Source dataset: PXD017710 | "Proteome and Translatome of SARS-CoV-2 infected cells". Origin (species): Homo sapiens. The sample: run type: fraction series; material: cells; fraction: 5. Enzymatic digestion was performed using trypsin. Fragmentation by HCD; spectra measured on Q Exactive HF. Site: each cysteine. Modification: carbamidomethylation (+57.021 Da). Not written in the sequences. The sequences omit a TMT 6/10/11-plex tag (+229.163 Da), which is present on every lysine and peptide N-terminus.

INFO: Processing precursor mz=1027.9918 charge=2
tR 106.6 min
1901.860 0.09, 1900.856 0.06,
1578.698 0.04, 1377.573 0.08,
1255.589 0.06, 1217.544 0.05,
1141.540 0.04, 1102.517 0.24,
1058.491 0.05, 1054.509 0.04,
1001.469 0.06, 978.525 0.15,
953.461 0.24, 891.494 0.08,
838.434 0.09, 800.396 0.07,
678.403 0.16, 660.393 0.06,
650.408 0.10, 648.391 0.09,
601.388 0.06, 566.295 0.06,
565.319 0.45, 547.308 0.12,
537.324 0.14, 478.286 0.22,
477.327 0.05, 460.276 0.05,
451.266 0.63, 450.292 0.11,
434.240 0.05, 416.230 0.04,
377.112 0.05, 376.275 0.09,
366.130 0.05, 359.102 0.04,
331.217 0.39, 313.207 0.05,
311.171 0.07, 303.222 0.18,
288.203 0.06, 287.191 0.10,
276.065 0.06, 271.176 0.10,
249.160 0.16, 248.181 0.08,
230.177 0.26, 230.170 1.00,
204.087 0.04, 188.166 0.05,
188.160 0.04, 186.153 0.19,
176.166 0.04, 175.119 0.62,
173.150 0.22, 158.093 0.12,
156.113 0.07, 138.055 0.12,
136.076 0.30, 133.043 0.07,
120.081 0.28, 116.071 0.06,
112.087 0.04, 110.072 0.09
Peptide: TFSICDTSNFSDYIR
Probability correct: 99%
PTMs: only the fixed ones; Monoisotopic mass: 2053.9618 Da; Matched intensity: 73%; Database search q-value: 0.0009; From protein: Ubiquitin-like modifier-activating enzyme 1 (UBA1, P22314); Location: 274-288; Species: Homo sapiens; Measured neutral mass: 2053.969 Da; Specificity: one end was not made by the enzyme
What each peak is: 112.087 = imm(R-NH3) | 120.081 = imm(F) | 133.043 = imm(C(cam)) | 136.076 = imm(Y) | 158.093 = y1-NH3+ | 175.119 = y1+ | 230.170 = intact tag | 271.176 = y2-NH3+ | 276.065 = internal CD | 288.203 = y2+ | 303.222 = a1+ | 331.217 = b1+ | 359.102 = internal CDT-H2O | 366.130 = internal SDY | 377.112 = internal CDT | 434.240 = y3-NH3+ | 450.292 = a2+ | 451.266 = y3+ | 460.276 = b2-H2O+ | 478.286 = b2+ | 537.324 = a3+ | 547.308 = b3-H2O+ | 565.319 = b3+ | 566.295 = y4+ | 650.408 = a4+ | 660.393 = b4-H2O+ | 678.403 = b4+ | 800.396 = y6+ | 838.434 = b5+ | 953.461 = b6+ | 1001.469 = y8+ | 1054.509 = b7+ | 1102.517 = y9+ | 1141.540 = b8+ | 1217.544 = y10+ | 1255.589 = b9+ | 1377.573 = y11+